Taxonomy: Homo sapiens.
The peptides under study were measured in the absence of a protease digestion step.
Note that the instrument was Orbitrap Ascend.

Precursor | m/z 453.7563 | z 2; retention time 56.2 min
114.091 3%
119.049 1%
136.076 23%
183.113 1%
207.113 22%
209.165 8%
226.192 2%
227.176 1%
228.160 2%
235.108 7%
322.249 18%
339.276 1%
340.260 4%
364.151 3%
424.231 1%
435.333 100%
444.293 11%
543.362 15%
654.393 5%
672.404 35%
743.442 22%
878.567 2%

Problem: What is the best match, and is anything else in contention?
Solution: YAEVGRVL [99%]

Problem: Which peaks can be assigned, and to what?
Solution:
672.40	y6
136.08	Imm-Y
743.44	y7
207.11	a2
543.36	y5
444.29	y4
235.11	b2
654.39	y6-H2O
364.15	b3
114.09	y1-H2O

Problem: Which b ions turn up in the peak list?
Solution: b2 and b3.